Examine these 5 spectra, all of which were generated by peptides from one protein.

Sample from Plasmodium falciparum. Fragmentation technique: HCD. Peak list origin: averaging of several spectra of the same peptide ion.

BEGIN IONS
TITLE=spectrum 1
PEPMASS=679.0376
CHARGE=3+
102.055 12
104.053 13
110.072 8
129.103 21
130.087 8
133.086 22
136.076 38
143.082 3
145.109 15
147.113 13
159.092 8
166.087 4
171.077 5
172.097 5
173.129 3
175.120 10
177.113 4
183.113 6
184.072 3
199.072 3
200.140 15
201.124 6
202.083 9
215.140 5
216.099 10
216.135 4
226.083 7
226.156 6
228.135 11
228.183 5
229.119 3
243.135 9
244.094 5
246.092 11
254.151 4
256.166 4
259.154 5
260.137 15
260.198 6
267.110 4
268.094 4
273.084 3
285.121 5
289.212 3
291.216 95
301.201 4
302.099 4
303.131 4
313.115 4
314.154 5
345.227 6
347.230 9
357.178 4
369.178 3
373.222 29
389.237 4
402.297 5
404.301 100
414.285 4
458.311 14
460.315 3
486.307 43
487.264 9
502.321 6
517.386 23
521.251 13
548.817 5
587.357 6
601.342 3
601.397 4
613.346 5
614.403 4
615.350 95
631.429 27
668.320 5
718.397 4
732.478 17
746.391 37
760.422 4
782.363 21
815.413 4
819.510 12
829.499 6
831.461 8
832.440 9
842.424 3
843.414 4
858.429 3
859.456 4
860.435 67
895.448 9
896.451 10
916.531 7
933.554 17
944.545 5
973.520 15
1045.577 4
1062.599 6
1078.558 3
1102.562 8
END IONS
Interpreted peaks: y1 291.216, y2 404.301, y3 517.386, y4 631.429, y5 732.478, y6 819.510, y7 933.554, y8 1062.599, b1 260.137, b2 373.222, b3 486.307, b4 615.350, b5 746.391, b6 860.435, b7 973.520, b8 1102.562, y4-NH3 614.403, y7-NH3 916.531, y8-NH3 1045.577, b6-H2O 842.424, b6-NH3 843.414, a2 345.227, a3 458.311, a4 587.357, a5 718.397, a6 832.440, int NS-H2O 184.072, int NL-CO 200.140, int NS 202.083, int LE-CO 215.140, int TN 216.099, int EN-H2O 226.083, int NL 228.135, int LE 243.135, int EN 244.094, int MN 246.092, int NST-H2O 285.121, int NST 303.131, int NLE 357.178, int LLEM 487.264, immonium E 102.055, immonium M 104.053, tag ion 145.109
First choice: [+144.1021]-DLLEMNLENSTNILK[+144.1021]
Certainty: near certain, 99%
Close rivals: -

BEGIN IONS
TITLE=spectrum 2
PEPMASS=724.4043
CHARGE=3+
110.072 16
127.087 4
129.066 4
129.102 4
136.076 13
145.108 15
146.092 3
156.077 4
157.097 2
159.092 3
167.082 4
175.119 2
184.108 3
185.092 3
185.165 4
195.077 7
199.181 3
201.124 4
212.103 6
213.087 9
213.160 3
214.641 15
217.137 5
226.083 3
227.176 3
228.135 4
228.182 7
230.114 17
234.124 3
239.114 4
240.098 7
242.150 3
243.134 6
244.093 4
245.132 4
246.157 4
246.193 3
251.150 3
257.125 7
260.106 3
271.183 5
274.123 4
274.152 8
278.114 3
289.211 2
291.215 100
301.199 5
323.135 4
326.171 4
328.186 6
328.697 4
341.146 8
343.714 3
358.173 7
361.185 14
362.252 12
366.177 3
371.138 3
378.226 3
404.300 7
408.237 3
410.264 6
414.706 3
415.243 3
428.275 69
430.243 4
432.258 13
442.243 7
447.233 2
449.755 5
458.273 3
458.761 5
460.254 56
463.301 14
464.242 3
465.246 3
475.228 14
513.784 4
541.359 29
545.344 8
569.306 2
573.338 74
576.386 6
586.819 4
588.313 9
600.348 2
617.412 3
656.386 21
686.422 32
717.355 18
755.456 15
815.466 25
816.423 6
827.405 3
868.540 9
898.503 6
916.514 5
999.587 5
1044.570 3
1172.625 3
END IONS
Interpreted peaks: y1 291.215, y2 428.275, y2^2 214.641, y3 541.359, y3^2 271.183, y4 656.386, y4^2 328.697, y5 755.456, y6 868.540, y7 999.587, b1 274.152, b2 361.185, b3 460.254, b4 573.338, b5 686.422, b6 815.466, b7 916.514, b8 1044.570, b9 1172.625, y2-H2O 410.264, b3-H2O 442.243, b7-H2O 898.503, a1 246.157, a3 432.258, a4 545.344, int VL-CO 185.165, int LL-CO 199.181, int TQ-H2O 212.103, int VL 213.160, int ML-CO 217.137, int LL 227.176, int TQ 230.114, int LE 243.134, int ML 245.132, int IH 251.150, int QQ 257.125, int QM 260.106, int LVD 328.186, int TQQ 358.173, int DIH 366.177, int VDIH 465.246, immonium H 110.072, tag ion 145.108
First choice: [+144.1021]-ESVLLETQQMLVDIHK[+144.1021]
Certainty: near certain, 99%
Close rivals: -

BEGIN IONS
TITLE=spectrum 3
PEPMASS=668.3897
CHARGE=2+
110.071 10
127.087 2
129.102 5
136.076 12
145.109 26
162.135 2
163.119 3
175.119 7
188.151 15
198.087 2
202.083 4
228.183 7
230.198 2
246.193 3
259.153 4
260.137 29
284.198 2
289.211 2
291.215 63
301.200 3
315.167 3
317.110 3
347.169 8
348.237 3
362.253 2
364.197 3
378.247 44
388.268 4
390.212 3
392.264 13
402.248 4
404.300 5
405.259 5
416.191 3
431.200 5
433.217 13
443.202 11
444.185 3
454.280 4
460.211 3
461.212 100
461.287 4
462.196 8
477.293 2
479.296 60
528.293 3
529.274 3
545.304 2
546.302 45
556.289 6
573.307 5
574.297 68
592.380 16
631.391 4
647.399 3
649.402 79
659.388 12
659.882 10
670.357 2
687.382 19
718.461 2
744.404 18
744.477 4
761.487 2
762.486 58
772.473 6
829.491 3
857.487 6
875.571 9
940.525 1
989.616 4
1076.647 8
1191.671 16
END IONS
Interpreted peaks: y1 291.215, y2 378.247, y3 479.296, y4 592.380, y5 649.402, y6 762.486, y7 875.571, y8 989.616, y9 1076.647, b1 260.137, b2 347.169, b3 461.212, b4 574.297, b5 687.382, b6 744.404, b7 857.487, y3-H2O 461.287, y5-H2O 631.391, y6-H2O 744.477, b3-H2O 443.202, b3-NH3 444.185, b4-H2O 556.289, b5-NH3 670.357, b8-H2O 940.525, a3 433.217, a4 546.302, a7 829.491, precursor-H2O^2 659.388, precursor-NH3^2 659.882, int SN 202.083, int ILG 284.198, int SNI 315.167, tag ion 145.109
First choice: [+144.1021]-DSNILGITSK[+144.1021]
Certainty: near certain, 99%
Close rivals: -

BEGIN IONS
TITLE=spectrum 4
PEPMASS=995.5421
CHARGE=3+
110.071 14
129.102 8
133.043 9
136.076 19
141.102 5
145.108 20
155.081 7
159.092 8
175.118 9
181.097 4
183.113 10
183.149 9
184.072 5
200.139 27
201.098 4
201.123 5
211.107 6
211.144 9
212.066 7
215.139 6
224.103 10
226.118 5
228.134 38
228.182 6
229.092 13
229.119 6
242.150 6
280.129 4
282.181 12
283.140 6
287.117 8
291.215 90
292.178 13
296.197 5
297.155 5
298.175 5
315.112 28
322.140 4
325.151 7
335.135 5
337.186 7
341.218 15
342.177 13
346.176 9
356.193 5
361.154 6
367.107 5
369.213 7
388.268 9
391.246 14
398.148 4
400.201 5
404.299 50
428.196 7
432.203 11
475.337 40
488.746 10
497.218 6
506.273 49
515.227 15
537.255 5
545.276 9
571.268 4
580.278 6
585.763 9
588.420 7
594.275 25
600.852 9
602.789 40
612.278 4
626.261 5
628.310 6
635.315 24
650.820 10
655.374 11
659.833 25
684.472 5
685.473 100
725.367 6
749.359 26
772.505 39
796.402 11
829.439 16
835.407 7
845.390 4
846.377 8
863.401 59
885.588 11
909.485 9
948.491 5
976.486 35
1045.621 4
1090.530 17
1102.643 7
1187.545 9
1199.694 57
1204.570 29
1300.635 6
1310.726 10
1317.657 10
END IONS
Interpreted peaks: y1 291.215, y2 404.299, y3 475.337, y4 588.420, y5 685.473, y6 772.505, y7 885.588, y8 1045.621, y9 1102.643, y10 1199.694, b1 292.178, b2 391.246, b3 506.273, b4 635.315, b5 749.359, b6 863.401, b7 976.486, b8 1090.530, b9 1204.570, b10 1317.657, y11-NH3 1310.726, y11-H2O^2 655.374, b6-H2O 845.390, b6-NH3 846.377, b9-NH3 1187.545, b10-NH3 1300.635, a6 835.407, a7 948.491, int PG 155.081, int LS-H2O 183.113, int PL-CO 183.149, int NL-CO 200.139, int NN-CO 201.098, int LS 201.123, int PL 211.144, int QP 226.118, int NL 228.134, int NN 229.092, int IQ 242.150, int PLA 282.181, int QPG 283.140, int LSP 298.175, int PGC[+57.0215] 315.112, int NIL 341.218, int NNL 342.177, int NIQ 356.193, int C[+57.0215]LS 361.154, int SPLA 369.213, int PGC[+57.0215]L 428.196, int PGC[+57.0215]LS 515.227, int PGC[+57.0215]LSP 612.278, immonium C(cam) 133.043, tag ion 145.108
First choice: [+144.1021]-FVDENNLNNILNIQPGC[+57.0215]LSPLAIK[+144.1021]
Certainty: near certain, 99%
Close rivals: -

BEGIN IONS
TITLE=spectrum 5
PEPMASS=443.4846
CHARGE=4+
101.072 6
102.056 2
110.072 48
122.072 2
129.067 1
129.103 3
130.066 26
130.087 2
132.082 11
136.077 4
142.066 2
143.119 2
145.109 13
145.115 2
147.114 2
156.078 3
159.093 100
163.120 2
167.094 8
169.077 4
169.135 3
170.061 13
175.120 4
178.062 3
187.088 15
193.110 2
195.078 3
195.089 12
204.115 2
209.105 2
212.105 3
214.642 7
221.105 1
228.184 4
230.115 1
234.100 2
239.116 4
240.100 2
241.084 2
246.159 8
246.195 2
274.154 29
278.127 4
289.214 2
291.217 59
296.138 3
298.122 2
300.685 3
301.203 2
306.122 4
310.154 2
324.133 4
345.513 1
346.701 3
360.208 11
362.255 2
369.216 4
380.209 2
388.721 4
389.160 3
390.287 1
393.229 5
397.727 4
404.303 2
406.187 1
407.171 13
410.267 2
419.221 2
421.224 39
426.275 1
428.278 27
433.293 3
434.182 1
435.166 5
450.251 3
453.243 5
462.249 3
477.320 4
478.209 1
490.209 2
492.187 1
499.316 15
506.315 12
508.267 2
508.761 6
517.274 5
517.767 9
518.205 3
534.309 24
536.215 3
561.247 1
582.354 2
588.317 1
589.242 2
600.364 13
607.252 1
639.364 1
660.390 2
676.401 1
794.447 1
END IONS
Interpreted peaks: y1 291.217, y2 428.278, y2^2 214.642, y3 499.316, y4 600.364, y4^2 300.685, y5^2 369.216, y6 794.447, y6^2 397.727, y7^2 462.249, b1 274.154, b2 421.224, b3 534.309, y2-H2O 410.267, y4-H2O 582.354, y5-H2O^2 360.208, y6-H2O^2 388.721, y7-H2O^2 453.243, y8-H2O^2 517.274, y8-NH3^2 517.767, a1 246.159, a2 393.229, a3 506.315, int GH-CO 167.094, int GH 195.089, int AH 209.105, int HT-H2O 221.105, int HT 239.116, int GHT-H2O 278.127, int GHT 296.138, int EGH-H2O 306.122, int HTA 310.154, int EGH 324.133, immonium Q 101.072, immonium E 102.056, immonium H 110.072, immonium W 159.093, tag ion 145.109
First choice: [+144.1021]-EFLWQEGHTAHK[+144.1021]
Certainty: near certain, 99%
Close rivals: -

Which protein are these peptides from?
Proline--tRNA ligase (proRS, Q8I5R7).

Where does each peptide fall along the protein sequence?
DLLEMNLENSTNILK (46-60), FVDENNLNNILNIQPGCLSPLAIK (98-121), DSNILGITSK (248-257), EFLWQEGHTAHK (404-415), ESVLLETQQMLVDIHK (627-642).

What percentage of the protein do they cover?
The peptides cover 77 of the 746 residues, i.e. 10%.